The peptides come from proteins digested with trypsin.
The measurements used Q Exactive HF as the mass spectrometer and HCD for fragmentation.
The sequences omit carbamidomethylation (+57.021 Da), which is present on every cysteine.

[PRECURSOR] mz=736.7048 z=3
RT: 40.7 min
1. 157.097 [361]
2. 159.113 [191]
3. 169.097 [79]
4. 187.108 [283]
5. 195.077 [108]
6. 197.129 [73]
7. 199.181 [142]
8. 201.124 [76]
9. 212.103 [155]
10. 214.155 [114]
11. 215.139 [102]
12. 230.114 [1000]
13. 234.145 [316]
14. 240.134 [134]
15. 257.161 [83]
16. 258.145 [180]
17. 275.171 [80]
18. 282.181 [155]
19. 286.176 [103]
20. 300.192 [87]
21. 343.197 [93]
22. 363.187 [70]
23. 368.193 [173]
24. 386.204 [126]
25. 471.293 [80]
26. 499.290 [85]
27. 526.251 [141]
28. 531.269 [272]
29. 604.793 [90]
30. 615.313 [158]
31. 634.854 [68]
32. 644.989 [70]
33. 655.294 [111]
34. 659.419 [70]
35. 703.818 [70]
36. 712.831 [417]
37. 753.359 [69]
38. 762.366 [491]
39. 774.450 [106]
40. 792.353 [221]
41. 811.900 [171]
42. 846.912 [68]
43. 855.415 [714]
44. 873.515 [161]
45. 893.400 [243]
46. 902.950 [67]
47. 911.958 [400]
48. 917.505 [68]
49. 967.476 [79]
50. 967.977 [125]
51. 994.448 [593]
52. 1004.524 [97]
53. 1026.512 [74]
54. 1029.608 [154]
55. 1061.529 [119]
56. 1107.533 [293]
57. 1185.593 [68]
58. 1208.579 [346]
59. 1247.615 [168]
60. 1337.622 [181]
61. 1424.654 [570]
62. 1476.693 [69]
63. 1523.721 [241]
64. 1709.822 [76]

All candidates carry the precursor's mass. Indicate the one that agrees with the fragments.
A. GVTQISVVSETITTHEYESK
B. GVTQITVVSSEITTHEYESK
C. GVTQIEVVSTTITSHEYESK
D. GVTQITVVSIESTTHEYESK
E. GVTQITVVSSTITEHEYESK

Result: A, GVTQISVVSETITTHEYESK. Match counts for b and y ions: 24 for A, 16 for B, 13 for C, 15 for D and 13 for E.

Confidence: 99%
Peak assignments: b2 157.097, int SV-CO 159.113, int SV-H2O 169.097, int SV 187.108, int TI-H2O 197.129, int VT 201.124, int TQ-H2O 212.103, int TI 215.139, int TQ 230.114, y2 234.145, b3-H2O 240.134, b3 258.145, int ISV-H2O 282.181, int SVV 286.176, int ISV 300.192, int TQI 343.197, y3 363.187, b4-H2O 368.193, b4 386.204, a5 471.293, b5 499.290, y4 526.251, y10^2 604.793, y5 655.294, y12^2 712.831, y13-H2O^2 753.359, y13^2 762.366, y6 792.353, y14^2 811.900, y15^2 855.415, y7 893.400, y16-H2O^2 902.950, y16^2 911.958, y17-NH3^2 967.476, y17-NH3^2+i 967.977, y8 994.448, y18^2 1026.512, y9 1107.533, y10 1208.579, y11 1337.622, y12 1424.654, y13 1523.721, y15 1709.822